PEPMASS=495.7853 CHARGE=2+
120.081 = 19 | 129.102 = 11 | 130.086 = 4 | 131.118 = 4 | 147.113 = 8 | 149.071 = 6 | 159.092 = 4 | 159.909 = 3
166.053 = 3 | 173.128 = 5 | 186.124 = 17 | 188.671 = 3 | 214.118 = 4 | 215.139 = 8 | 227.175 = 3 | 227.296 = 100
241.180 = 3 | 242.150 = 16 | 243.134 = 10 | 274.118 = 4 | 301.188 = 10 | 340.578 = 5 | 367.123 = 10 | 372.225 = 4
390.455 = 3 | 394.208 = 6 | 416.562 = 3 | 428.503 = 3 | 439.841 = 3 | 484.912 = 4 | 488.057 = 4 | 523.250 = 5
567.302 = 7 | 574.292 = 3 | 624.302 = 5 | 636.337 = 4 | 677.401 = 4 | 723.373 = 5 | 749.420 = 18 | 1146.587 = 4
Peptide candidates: {"IQILEGW[+3.9949]K": "fairly high, 90%"}
Modified residues: oxidation to kynurenine on W7
Error: +1.5 ppm
Matched intensity: 22%
Backbone bonds with an ion: 5 of 7
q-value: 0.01
From protein: NAD(P)H dehydrogenase [quinone] 1 (NQO1, P15559)
Protein's organism: Homo sapiens
Observed mass: 989.556 Da
Stretches of unproven order: I1-Q2, G6-W7
Peaks accounted for: 147.113: y1 +K | 394.208: y3 +GW[+3.9949] | 523.250: y4 +E | 636.337: y5 +L | 749.420: y6 +I | 242.150: b2 +IQ | 129.102: y1-H2O | 130.086: y1-NH3 | 159.092: W immonium

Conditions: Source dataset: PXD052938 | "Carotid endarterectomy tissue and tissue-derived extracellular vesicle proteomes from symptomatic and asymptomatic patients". The sample was taken from Homo sapiens. The peptides come from proteins digested with trypsin. Spectra from Orbitrap Exploris 480, fragmentation method HCD.